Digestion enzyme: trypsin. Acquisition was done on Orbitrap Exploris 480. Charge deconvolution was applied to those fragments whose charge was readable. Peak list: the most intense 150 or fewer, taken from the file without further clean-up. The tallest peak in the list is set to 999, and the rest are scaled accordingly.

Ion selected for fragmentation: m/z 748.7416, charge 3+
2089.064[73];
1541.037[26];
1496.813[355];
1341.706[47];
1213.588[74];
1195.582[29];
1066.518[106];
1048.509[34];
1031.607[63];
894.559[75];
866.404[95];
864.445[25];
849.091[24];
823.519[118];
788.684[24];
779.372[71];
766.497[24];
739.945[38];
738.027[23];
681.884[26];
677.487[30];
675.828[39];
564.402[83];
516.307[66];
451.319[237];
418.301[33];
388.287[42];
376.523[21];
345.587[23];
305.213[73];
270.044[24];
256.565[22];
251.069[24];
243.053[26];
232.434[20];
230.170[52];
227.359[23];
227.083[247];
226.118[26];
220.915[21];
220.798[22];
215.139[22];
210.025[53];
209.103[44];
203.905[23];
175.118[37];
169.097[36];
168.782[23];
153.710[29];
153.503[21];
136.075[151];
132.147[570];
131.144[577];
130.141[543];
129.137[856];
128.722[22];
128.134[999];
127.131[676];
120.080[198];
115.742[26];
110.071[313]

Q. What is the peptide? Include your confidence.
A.
#1 [TMTpro]-ETEDSVTFHAGTTLK[TMTpro] | almost certain

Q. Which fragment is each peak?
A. 451.319: y1 +K[TMTpro], 564.402: y2 +L, 766.497: y4 +TT, 823.519: y5 +G, 894.559: y6 +A, 1031.607: y7 +H, 516.307: y7^2, 779.372: b4, 866.404: b5 +S, 1066.518: b7 +VT, 1213.588: b8 +F, 675.828: b9^2 +H, 1048.509: b7-H2O, 1195.582: b8-H2O, 209.103: HA internal, 215.139: TL internal, 110.071: H immonium, 120.080: F immonium, 305.213: tag ion, 127.131: reporter, 128.134: reporter, 129.137: reporter, 130.141: reporter, 131.144: reporter, 132.147: reporter

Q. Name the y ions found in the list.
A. y1, y2, y4, y5, y6 and y7.

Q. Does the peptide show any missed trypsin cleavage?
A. Zero.

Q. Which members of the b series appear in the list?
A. b4, b5, b7, b8 and b9.